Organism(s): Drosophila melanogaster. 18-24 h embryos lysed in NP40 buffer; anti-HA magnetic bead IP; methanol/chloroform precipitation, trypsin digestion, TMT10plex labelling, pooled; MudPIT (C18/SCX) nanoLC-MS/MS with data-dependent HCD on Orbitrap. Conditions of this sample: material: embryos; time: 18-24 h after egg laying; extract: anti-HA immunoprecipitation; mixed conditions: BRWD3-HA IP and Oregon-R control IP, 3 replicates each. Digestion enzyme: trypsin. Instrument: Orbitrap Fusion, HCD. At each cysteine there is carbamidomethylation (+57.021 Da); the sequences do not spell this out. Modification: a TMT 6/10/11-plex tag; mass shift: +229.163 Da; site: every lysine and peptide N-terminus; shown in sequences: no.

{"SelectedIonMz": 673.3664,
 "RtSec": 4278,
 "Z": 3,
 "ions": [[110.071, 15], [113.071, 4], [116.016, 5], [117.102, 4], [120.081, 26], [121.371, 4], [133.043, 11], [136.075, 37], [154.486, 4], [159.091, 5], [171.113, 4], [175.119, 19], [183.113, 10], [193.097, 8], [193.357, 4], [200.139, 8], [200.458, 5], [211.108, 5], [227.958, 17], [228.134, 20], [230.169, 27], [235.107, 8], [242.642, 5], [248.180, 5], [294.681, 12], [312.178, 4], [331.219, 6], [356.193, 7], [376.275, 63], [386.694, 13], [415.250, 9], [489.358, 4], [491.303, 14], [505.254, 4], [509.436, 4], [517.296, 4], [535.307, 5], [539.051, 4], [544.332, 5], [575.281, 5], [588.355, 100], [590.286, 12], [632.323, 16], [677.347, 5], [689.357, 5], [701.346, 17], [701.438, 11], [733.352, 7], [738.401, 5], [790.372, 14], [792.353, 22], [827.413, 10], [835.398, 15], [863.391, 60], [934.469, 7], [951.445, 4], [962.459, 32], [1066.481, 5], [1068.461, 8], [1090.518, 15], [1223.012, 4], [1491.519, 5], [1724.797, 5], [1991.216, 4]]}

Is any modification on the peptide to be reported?
None.

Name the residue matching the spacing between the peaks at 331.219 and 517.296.
Here the gap is 186.077, a match for tryptophan (W) with its residue mass of 186.079.

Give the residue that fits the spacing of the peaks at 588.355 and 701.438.
A difference of 113.083 is observed; it matches leucine or isoleucine (L/I), residue mass 113.084.

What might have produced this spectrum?
#1 TWDCAVQVQIPDK, high, 99%

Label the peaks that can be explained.
- y(1)+, 376.275
- y(2)+, 491.303
- y(3)+, 588.355
- y(3)++, 294.681
- y(4)+, 701.438
- y(5)++, 415.250
- b(1)+, 331.219
- b(2)+, 517.296
- b(3)+, 632.323
- b(4)+, 792.353
- b(5)+, 863.391
- b(6)+, 962.459
- b(7)+, 1090.518
- a(5)+, 835.398
- a(6)+, 934.469
- AV internal, 171.113
- VQ-CO internal, 200.139
- VQ internal, 228.134
- QVQ internal, 356.193
- imm(C(cam)), 133.043
- imm(W), 159.091
- cleaved tag, 230.169

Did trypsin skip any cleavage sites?
None.